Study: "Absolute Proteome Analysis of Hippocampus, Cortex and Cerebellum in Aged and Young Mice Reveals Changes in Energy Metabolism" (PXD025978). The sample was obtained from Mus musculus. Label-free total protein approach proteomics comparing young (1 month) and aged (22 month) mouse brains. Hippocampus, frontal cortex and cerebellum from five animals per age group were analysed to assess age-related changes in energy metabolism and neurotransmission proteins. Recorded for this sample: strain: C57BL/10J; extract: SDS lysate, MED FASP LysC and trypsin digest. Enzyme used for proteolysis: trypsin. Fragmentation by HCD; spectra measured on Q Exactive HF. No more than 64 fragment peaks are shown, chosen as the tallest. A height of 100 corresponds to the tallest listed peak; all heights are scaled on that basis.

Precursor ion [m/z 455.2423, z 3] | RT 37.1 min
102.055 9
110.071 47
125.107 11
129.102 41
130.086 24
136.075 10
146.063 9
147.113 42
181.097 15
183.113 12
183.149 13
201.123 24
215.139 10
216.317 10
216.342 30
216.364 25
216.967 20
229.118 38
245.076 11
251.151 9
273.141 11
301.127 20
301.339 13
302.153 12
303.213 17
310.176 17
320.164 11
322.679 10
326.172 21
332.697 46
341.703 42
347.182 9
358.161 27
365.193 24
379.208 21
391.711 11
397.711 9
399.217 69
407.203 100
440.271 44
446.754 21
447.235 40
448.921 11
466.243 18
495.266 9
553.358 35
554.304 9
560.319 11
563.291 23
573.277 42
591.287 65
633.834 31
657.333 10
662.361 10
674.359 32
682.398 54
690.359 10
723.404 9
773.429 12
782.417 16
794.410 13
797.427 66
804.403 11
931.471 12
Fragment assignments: y(1) 147.113; y(2) 310.176; y(3) 447.235; y(4) 560.319; y(5) 674.359; y(6) 773.429; b(3) 407.203; b(5) 591.287; b(6) 690.359; b(7) 804.403; y(1)-H2O 129.102; y(1)-NH3 130.086; y(5)-NH3 657.333; b(5)-H2O 573.277; a(3) 379.208; a(5) 563.291; a(6) 662.361; int. NIH 365.193; imm H 110.071; imm Y 136.075
Leading candidate: RSYPSVNIHYK
Conf.: firm
PTMs: none
Mass error: +0.5 ppm
Matched intensity: 39%
Protein: C-Jun-amino-terminal kinase-interacting protein 3 (Mapk8ip3, Q9ESN9)
Neutral mass: 1362.705 Da
Residues whose order the peaks leave open: R1-Y3, P4-S5